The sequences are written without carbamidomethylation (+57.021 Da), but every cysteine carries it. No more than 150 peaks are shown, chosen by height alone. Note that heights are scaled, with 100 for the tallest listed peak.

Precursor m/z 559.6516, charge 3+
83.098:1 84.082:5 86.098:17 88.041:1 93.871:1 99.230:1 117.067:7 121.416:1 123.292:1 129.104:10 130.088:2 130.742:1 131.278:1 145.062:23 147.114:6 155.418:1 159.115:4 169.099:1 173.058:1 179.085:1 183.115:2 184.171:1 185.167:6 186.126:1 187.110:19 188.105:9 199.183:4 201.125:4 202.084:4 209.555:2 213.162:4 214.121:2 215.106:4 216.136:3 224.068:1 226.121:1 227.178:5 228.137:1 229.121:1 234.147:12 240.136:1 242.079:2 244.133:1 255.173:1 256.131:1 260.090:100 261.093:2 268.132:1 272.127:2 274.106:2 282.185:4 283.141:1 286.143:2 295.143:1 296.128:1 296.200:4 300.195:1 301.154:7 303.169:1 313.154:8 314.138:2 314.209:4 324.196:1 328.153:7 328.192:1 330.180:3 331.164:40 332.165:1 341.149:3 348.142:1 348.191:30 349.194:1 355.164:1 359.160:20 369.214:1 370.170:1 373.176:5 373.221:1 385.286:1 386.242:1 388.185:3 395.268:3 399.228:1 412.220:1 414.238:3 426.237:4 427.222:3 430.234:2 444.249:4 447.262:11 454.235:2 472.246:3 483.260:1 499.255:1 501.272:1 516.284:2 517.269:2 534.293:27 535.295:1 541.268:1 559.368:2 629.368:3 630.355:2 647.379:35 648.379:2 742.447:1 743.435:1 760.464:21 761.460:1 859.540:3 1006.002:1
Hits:
1. (ac)-IKM(ox)KSGDVILSVNSK, 99%
Molecular formula: C72H129N19O24S
Calculated monoisotopic mass: 1675.9179 Da
Share of listed intensity explained: 85%
Measured neutral mass: 1675.933 Da
Order taken from the database: I1-D7
Ions assigned:
84.082: immonium K-NH3
86.098: immonium L/I
88.041: immonium D
117.067: int SG-CO
129.104: y1-H2O
130.088: y1-NH3
145.062: int SG
147.114: y1
159.115: int SV-CO
169.099: int SV-H2O
173.058: int GD
183.115: int LS-H2O
185.167: int VI-CO
186.126: int VN-CO
187.110: int SV
199.183: int IL-CO
201.125: int LS
202.084: int NS
213.162: int VI
214.121: int VN
215.106: int DV
216.136: y2-H2O
227.178: int IL
234.147: y2
242.079: int SGD-H2O
260.090: int SGD
261.093: int SGD M+1
272.127: int GDV
282.185: int LSV-H2O
283.141: int SVN-H2O
296.200: int ILS-H2O
300.195: int LSV
301.154: int SVN
314.209: int ILS
324.196: y6(2+)
328.192: int DVI
330.180: y3-H2O
331.164: y3-NH3
332.165: y3-NH3 M+1
348.191: y3
349.194: y3 M+1
359.160: int SGDV
388.185: int KSGD
414.238: int LSVN
430.234: y4-NH3
447.262: y4
517.269: y5-NH3
534.293: y5
535.295: y5 M+1
629.368: y6-H2O
630.355: y6-NH3
647.379: y6
648.379: y6 M+1
742.447: y7-H2O
743.435: y7-NH3
760.464: y7
761.460: y7 M+1
859.540: y8

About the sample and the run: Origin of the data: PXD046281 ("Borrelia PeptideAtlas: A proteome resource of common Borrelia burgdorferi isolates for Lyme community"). The biological material was derived from Borreliella burgdorferi.